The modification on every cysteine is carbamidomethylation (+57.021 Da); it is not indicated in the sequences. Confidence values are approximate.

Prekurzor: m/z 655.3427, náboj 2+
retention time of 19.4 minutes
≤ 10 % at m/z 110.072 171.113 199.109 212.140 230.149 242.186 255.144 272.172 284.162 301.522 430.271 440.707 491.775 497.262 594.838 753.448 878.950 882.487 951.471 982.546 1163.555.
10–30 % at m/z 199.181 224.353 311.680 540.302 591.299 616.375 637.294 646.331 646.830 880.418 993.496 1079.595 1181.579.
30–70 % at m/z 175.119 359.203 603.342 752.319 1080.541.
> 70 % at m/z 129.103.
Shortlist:
- KTSLKDYDSPR - 0.99
PTMs: none
Calculated monoisotopic mass: 1308.6674 Da
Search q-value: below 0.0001
Observed mass: 1308.671 Da
Stretches of unproven order: Y7-D8
Annotation:
y1: 175.12
b2-H2O: 212.14
b2: 230.15
internal LK: 242.19
y2-NH3: 255.14
y2: 272.17
y3: 359.20
b4: 430.27
y7++: 440.71
y8++: 497.26
y10++: 591.30
y5: 637.29
parent-H2O++: 646.33
parent-NH3++: 646.83
y6: 752.32
y7: 880.42
b8: 951.47
y8: 993.50
y9: 1080.54
y10-H2O: 1163.56
y10: 1181.58

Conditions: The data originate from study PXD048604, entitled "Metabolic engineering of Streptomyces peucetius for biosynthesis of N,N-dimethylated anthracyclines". The analysed material came from Streptomyces peucetius subsp. caesius. The digest was prepared with trypsin. Note that the data were acquired on Q Exactive HF with HCD fragmentation.